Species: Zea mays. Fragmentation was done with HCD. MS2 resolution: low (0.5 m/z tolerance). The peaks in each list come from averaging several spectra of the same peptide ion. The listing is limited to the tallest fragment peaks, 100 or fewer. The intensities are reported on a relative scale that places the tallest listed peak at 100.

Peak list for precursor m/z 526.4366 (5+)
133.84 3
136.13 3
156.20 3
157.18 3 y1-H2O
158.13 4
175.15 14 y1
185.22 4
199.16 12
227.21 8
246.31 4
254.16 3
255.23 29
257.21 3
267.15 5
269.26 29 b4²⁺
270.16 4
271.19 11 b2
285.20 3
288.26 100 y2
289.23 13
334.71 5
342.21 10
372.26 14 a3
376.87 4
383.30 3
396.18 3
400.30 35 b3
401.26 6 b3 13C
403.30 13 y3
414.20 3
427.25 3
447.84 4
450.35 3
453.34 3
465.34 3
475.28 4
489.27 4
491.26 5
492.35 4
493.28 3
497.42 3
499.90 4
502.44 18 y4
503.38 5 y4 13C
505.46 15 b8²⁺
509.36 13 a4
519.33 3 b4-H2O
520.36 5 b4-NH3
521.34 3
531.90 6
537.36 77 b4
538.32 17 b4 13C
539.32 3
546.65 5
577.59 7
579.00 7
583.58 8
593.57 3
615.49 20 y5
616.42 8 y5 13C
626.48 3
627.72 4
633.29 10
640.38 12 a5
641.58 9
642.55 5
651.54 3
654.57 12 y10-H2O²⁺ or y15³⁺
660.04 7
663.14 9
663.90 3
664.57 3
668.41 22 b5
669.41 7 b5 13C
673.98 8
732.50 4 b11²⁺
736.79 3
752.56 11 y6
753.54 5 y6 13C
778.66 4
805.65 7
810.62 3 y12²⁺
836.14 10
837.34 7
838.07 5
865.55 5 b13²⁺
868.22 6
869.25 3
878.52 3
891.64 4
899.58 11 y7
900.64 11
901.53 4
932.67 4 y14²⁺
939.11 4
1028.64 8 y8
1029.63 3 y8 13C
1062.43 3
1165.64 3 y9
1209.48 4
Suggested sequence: RNEHMPEDM[Oxidation]FC[Carbamidomethyl]HEFHLVDLR [99%]
Modified residues: oxidation on M9 and carbamidomethylation on C11; Chemical formula: C112H166N34O34S3; Calculated mass: 2627.1468 Da; Explained intensity: 59%; Bonds covered: 15 of 19